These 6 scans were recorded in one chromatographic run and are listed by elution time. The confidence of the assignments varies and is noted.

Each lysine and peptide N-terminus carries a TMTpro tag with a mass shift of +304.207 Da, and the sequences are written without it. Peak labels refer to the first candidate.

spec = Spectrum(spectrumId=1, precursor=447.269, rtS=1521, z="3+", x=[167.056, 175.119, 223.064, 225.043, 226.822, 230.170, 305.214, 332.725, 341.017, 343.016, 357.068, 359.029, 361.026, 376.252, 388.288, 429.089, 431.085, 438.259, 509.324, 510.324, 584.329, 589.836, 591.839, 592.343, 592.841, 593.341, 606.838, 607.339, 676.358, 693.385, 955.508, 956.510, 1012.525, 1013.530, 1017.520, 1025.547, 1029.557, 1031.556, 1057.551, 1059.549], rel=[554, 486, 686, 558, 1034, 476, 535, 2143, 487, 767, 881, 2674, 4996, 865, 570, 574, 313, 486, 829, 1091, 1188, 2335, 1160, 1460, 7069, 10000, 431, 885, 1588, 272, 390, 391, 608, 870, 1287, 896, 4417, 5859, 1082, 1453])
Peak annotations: no ion series assigned
Peptide matches: none found

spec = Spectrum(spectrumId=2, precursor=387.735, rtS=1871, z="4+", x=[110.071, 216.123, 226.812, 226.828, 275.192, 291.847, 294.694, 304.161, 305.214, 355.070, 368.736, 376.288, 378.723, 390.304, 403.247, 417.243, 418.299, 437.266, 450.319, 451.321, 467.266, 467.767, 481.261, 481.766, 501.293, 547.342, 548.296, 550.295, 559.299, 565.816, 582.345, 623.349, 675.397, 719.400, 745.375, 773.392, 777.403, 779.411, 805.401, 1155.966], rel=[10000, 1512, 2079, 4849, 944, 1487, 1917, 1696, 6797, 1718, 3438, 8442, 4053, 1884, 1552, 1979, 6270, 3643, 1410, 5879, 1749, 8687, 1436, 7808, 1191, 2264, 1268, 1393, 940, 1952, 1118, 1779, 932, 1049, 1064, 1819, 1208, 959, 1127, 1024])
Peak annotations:
- 304.161: y2+ +ER
- 368.736: y3++ +K
- 437.266: y4++ +H
- 291.847: y4+++
- 501.293: y5++ +Q
- 565.816: y6++ +E
- 418.299: b1+ +L
- 547.342: b2+ +E
- 675.397: b3+ +Q
- 390.304: a1+
- 110.071: imm H
- 305.214: cleaved tag
Peptide matches:
- LEQHKER - 0.80

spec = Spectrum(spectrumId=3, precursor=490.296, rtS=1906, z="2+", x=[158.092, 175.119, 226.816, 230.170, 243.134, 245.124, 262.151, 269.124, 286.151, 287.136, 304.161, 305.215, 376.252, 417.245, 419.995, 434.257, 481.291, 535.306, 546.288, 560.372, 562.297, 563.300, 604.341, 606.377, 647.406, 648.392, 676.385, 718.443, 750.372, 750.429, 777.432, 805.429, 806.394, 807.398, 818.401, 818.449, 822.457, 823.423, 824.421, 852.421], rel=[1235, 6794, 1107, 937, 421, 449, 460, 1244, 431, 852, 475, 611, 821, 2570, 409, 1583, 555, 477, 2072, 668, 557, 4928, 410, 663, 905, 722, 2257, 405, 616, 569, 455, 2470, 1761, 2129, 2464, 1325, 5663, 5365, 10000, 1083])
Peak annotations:
- 175.119: y1+ +R
- 262.151: y2+ +S
- 604.341: y6+
- 376.252: b1+ +A
- 560.372: b3+ +IA
- 647.406: b4+ +S
- 718.443: b5+ +A
- 158.092: y1-NH3+
- 245.124: y2-NH3+
- 481.291: p-H2O++
- 305.215: cleaved tag
Peptide matches:
- AIASASR - 0.65

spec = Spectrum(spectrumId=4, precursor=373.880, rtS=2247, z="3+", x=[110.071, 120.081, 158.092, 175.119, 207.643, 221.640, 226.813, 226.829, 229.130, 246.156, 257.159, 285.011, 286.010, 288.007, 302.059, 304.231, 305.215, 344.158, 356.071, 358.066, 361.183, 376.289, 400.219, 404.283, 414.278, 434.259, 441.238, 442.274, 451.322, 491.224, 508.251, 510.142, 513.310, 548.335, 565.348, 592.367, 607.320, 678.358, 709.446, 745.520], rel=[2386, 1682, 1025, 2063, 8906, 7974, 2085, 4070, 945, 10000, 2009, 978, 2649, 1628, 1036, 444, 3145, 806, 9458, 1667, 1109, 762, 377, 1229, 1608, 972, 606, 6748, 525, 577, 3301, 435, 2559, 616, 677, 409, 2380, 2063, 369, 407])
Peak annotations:
- 175.119: y1+ +R
- 246.156: y2+ +A
- 361.183: y3+ +D
- 508.251: y4+ +F
- 607.320: y5+ +V
- 678.358: y6+ +A
- 442.274: b1+ +H
- 221.640: b1++
- 513.310: b2+ +A
- 257.159: b2++
- 158.092: y1-NH3+
- 229.130: y2-NH3+
- 344.158: y3-NH3+
- 491.224: y4-NH3+
- 414.278: a1+
- 110.071: imm H
- 120.081: imm F
- 305.215: cleaved tag
Peptide matches:
- HAVFDAR - 0.98

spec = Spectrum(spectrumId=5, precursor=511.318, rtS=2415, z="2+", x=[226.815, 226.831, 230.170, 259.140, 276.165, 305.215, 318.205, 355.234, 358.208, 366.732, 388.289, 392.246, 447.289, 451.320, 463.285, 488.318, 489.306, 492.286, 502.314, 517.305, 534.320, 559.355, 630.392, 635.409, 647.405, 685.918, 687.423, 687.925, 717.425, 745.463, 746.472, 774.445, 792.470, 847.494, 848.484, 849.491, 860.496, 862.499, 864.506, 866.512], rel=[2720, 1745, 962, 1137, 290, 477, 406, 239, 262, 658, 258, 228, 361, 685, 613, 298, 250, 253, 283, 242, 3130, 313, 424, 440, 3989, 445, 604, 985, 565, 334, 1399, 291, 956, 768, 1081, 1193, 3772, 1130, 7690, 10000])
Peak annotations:
- 276.165: y2+ +TR
- 488.318: y4+ +LV
- 559.355: y5+ +A
- 630.392: y6+ +A
- 392.246: b1+ +S
- 463.285: b2+ +A
- 534.320: b3+ +A
- 647.405: b4+ +L
- 746.472: b5+ +V
- 259.140: y2-NH3+
- 358.208: y3-NH3+
- 502.314: p-H2O++
- 355.234: AALV internal
- 305.215: cleaved tag
Peptide matches:
- SAALVTR - 0.85

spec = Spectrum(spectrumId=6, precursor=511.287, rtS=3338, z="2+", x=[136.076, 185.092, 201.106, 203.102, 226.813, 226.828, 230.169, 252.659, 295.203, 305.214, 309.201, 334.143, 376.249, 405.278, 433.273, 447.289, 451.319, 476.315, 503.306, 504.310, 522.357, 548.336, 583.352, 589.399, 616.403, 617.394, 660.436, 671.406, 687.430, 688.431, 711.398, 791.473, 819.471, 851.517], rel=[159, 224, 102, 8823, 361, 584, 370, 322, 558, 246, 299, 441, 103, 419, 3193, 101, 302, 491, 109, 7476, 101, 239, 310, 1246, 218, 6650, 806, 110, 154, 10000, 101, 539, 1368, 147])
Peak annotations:
- 203.102: y2+ +PS
- 334.143: y3+ +M
- 433.273: b1+ +Q
- 504.310: b2+ +A
- 617.394: b3+ +I
- 688.431: b4+ +A
- 819.471: b5+ +M
- 185.092: y2-H2O+
- 671.406: b4-NH3+
- 405.278: a1+
- 476.315: a2+
- 589.399: a3+
- 660.436: a4+
- 791.473: a5+
- 305.214: cleaved tag
Peptide matches:
- QAIAMPS - 0.80

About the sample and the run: The enzyme used for digestion was trypsin. The instrument was Orbitrap Fusion Lumos.